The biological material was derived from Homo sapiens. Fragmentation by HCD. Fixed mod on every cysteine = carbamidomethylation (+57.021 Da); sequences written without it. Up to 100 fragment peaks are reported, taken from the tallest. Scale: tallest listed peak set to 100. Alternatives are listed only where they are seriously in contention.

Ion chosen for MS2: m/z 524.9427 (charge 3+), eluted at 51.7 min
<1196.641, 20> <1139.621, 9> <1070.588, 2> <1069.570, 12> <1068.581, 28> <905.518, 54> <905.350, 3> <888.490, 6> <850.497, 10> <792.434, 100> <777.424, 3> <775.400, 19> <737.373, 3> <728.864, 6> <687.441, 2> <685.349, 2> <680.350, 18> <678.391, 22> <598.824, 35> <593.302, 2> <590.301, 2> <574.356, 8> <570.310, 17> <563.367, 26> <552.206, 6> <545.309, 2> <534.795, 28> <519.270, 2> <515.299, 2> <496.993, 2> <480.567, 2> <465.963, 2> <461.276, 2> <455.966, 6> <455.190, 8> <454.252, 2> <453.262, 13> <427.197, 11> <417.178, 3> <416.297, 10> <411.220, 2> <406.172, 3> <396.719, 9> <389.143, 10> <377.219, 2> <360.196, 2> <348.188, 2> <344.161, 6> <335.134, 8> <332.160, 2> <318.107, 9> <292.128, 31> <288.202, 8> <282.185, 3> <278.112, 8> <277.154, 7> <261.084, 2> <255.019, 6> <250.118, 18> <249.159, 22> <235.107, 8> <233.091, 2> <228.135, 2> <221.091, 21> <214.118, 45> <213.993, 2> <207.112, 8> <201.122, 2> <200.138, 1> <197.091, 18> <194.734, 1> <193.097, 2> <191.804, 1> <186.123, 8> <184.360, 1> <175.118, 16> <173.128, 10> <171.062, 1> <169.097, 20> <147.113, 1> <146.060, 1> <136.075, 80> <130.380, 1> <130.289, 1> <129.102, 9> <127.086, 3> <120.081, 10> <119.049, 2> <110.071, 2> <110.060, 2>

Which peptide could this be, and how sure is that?
  VNYGAYINDFKGLV (confidence 90%)

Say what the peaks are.
120.081 (F immonium), 136.075 (Y immonium), 186.123 (a2), 197.091 (b2-NH3), 200.138 (y4-NH3++), 214.118 (b2), 228.135 (internal IN), 282.185 (y5++), 396.719 (y7++), 417.178 (b4-NH3), 453.262 (y8++), 519.270 (precursor-NH3+++), 534.795 (y9++), 563.367 (y5), 570.310 (y10++), 598.824 (y11++), 678.391 (y6), 680.350 (y12++), 728.864 (y13-NH3++), 737.373 (y13++), 775.400 (y7-NH3), 792.434 (y7), 888.490 (y8-NH3), 905.518 (y8), 1068.581 (y9), 1139.621 (y10), 1196.641 (y11)

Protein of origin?
Beta-galactosidase (GLB1, P16278), residues 483 to 496.